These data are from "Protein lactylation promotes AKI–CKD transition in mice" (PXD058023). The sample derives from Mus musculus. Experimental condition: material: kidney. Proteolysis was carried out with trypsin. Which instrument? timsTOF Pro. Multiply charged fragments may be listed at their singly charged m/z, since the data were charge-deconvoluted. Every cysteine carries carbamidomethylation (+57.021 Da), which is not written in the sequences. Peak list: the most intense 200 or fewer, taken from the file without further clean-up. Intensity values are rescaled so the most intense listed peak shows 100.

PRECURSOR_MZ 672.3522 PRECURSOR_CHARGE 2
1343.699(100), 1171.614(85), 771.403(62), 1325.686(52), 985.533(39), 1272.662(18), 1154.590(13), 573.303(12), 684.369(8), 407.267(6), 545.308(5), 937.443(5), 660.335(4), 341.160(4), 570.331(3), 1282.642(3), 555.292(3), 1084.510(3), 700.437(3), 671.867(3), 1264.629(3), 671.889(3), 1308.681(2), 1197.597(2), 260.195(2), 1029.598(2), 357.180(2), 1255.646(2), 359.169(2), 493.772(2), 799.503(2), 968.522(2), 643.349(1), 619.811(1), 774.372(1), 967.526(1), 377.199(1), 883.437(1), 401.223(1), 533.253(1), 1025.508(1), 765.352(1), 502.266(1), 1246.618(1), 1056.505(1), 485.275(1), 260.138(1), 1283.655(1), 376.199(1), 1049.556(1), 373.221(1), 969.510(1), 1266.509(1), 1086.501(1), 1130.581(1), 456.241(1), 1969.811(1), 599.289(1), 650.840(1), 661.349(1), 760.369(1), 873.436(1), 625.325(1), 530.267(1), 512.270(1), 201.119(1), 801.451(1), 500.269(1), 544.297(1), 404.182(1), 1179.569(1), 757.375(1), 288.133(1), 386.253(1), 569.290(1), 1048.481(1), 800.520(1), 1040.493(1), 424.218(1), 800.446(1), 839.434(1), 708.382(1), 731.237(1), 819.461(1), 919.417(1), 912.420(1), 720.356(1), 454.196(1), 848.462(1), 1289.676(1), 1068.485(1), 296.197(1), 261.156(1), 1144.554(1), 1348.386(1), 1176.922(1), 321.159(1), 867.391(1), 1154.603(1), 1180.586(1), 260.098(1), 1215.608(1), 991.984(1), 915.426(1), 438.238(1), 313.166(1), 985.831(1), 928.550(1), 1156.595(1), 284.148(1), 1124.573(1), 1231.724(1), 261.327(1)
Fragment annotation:
  260.20 y2
  407.27 y3
  570.33 y4
  684.37 y5
  771.40 y6
  985.53 y7
  1171.61 y8
  1272.66 y9
  359.17 b3
  573.30 b4
  660.34 b5
  774.37 b6
  937.44 b7
  1084.51 b8
  1197.60 b9
  377.20 y6-H2O 2+
  967.53 y7-H2O
  1154.59 y8-NH3
  1255.65 y9-NH3
  341.16 b3-H2O
  555.29 b4-H2O
  1179.57 b9-H2O
  545.31 a4
  1343.70 p
  260.14 int. TW-CO
  288.13 int. TW
  502.27 int. TWK[+86.0368]
  968.52 y7-H2O isotope
Best hit: ATWK[+86.0368]SNYFLK
Probability: 90%
PTMs: hydroxyisobutyrylation on K4; Calculated mass: 1342.6921 Da; Error: -1.7 ppm; Matched intensity: 76%; Protein: Large ribosomal subunit protein uL10 (Rplp0, P14869); Order taken from the database: none